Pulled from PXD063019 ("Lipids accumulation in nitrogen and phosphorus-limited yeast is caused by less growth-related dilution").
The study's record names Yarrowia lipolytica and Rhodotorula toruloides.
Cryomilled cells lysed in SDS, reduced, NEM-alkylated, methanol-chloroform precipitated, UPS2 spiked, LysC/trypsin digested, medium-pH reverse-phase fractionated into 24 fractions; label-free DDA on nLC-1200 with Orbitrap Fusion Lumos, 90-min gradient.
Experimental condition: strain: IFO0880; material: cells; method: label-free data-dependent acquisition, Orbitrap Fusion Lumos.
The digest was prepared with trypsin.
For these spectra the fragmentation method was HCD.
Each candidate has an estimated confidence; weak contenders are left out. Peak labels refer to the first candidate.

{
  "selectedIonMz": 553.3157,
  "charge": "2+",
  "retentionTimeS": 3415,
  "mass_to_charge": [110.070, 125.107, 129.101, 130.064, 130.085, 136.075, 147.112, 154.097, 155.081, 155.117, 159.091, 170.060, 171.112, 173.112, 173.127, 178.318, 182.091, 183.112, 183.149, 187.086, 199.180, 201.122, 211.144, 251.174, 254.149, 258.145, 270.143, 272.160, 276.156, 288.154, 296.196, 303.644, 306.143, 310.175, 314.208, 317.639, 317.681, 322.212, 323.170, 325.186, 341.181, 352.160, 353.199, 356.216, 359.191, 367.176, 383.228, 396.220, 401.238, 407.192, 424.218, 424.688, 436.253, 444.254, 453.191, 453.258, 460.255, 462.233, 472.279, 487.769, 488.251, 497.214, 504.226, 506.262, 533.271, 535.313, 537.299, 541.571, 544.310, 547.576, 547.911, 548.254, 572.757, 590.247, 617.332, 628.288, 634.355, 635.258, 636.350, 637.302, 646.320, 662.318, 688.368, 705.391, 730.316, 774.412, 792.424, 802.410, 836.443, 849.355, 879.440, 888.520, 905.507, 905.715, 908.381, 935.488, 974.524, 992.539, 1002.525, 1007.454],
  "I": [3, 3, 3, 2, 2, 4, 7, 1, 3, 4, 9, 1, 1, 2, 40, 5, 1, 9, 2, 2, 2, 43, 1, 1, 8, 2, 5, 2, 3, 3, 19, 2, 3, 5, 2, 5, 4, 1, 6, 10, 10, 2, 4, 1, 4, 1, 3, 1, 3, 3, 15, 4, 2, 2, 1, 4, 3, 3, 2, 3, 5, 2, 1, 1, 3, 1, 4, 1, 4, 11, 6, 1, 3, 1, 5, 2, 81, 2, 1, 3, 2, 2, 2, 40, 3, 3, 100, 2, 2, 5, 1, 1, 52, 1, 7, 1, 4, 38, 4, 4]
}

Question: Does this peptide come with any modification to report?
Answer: No, there is none to report.

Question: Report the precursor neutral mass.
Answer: The expression (m/z − 1.00728) × 2 evaluates to 1104.617 Da.

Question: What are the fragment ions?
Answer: 147.112 -> y_1 +K; 310.175 -> y_2 +Y; 424.218 -> y_3 +N; 537.299 -> y_4 +I; 634.355 -> y_5 +P; 317.681 -> y_5(2+); 705.391 -> y_6 +A; 353.199 -> y_6(2+); 792.424 -> y_7 +S; 905.507 -> y_8 +L; 453.258 -> y_8(2+); 992.539 -> y_9 +S; 201.122 -> b_2 +LS; 314.208 -> b_3 +L; 401.238 -> b_4 +S; 472.279 -> b_5 +A; 129.101 -> y_1-H2O; 130.085 -> y_1-NH3; 407.192 -> y_3-NH3; 617.332 -> y_5-NH3; 688.368 -> y_6-NH3; 774.412 -> y_7-H2O; 444.254 -> y_8-H2O(2+); 974.524 -> y_9-H2O; 487.769 -> y_9-H2O(2+); 183.112 -> b_2-H2O; 296.196 -> b_3-H2O; 383.228 -> b_4-H2O; 173.127 -> a_2; 544.310 -> prec-H2O(2+); 183.149 -> internal PI-CO; 211.144 -> internal PI; 254.149 -> internal LSA-H2O; 270.143 -> internal SLS-H2O; 272.160 -> internal LSA; 288.154 -> internal SLS; 325.186 -> internal PIN; 359.191 -> internal SLSA; 396.220 -> internal APIN; 488.251 -> internal PINY; 136.075 -> imm Y

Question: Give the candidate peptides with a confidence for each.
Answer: LSLSAPINYK (almost certain, 99%)
Likely also present: QAWEHVDMEAWEK (3+, m/z 553.58): 276.156 -> y_2; 462.233 -> y_3; 533.271 -> y_4; 662.318 -> y_5; 908.381 -> y_7; 1007.454 -> y_8